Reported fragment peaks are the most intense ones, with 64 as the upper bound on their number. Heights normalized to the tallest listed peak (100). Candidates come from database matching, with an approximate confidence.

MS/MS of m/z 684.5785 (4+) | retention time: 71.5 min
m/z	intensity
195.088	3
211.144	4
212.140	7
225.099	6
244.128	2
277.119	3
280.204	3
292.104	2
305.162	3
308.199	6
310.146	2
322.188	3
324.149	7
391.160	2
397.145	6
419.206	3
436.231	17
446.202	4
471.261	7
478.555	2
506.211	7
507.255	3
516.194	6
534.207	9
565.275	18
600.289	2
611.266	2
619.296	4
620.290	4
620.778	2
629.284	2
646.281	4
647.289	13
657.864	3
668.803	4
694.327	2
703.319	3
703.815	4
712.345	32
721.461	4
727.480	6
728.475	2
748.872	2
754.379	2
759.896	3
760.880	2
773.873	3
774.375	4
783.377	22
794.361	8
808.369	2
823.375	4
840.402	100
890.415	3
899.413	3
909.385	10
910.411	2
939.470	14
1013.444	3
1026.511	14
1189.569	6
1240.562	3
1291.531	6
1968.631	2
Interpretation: GDHSHLFDSKDPPIYSVGAFENFR (confidence 0.99)
PTMs: none
Elemental formula: C124H175N33O38
Precursor mass error: +2.7 ppm
Measured neutral mass: 2734.285 Da
Fragment assignments: int. PI 211.144, int. HS 225.099, int. KD 244.128, int. FE 277.119, b3-H2O 292.104, y2-NH3 305.162, int. PPI 308.199, y2 322.188, b6++ 324.149, int. FEN 391.160, b4 397.145, y3-NH3 419.206, y3 436.231, b12+++ 446.202, int. PPIY 471.261, b13+++ 478.555, a5 506.211, b5-H2O 516.194, b5 534.207, y4 565.275, b11-H2O++ 611.266, a6 619.296, b6-H2O 629.284, b6 647.289, b12++ 668.803, y5-H2O 694.327, y5 712.345, y13++ 748.872, b14++ 773.873, b14++ 13C 774.375, y6 783.377, b7 794.361, y7-NH3 823.375, y7 840.402, b16-NH3++ 890.415, b8 909.385, y8 939.470, y9 1026.511, y10 1189.569

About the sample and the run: Taxon: Homo sapiens. The proteins had been digested by trypsin. MS2 fragmentation method: HCD.